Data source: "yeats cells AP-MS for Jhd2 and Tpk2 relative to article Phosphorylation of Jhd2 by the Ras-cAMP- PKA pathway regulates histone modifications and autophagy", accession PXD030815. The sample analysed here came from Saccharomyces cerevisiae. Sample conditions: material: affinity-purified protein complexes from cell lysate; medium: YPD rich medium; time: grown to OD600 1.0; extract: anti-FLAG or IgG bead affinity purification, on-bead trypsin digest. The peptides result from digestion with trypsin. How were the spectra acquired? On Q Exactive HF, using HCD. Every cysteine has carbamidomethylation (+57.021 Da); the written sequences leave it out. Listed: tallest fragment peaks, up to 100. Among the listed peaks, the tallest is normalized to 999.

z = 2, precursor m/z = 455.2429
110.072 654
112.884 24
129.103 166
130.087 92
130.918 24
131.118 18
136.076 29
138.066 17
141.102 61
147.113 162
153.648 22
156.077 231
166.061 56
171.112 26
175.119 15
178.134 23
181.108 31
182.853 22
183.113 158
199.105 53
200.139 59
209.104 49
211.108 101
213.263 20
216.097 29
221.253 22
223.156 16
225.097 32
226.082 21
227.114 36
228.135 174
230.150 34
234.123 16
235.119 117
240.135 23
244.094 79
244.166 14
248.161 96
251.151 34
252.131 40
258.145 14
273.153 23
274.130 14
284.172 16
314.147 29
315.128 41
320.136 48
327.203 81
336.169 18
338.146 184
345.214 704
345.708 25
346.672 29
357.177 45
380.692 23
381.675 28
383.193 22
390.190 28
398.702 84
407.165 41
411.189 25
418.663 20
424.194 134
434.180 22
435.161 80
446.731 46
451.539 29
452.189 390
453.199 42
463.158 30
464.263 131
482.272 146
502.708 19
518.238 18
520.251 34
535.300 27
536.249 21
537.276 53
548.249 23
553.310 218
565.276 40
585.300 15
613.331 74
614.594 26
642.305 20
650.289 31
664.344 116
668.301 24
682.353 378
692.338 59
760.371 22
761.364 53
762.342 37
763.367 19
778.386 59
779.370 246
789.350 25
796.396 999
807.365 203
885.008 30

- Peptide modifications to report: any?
  None.

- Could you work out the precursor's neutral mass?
  It is 908.471 Da, since (m/z − 1.00728) × 2 gives that value.

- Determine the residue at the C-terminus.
  Lysine, written K.

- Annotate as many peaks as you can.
  y1 at 147.113 | y2 at 248.161 | y3 at 345.214 | y4 at 482.272 | y5 at 553.310 | y6 at 682.353 | y7 at 796.396 | y7++ at 398.702 | b2 at 228.135 | b3 at 357.177 | b5 at 565.276 | y1-H2O at 129.103 | y1-NH3 at 130.087 | y2-H2O at 230.150 | y3-H2O at 327.203 | y4-H2O at 464.263 | y5-H2O at 535.300 | y6-H2O at 664.344 | y7-H2O at 778.386 | y7-NH3 at 779.370 | y7-NH3++ at 390.190 | b2-NH3 at 211.108 | b4-NH3 at 411.189 | b5-NH3 at 548.249 | a2 at 200.139 | a5 at 537.276 | prec-NH3++ at 446.731 | internal-AH-CO at 181.108 | internal-AH at 209.104 | internal-NE-CO at 216.097 | internal-NE-H2O at 226.082 | internal-HP at 235.119 | internal-NE at 244.094 | internal-NEA at 315.128 | internal-EAH-H2O at 320.136 | internal-HPT at 336.169 | internal-EAH at 338.146 | internal-NEAH at 452.189 | H immonium at 110.072

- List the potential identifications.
  1) INEAHPTK (0.99)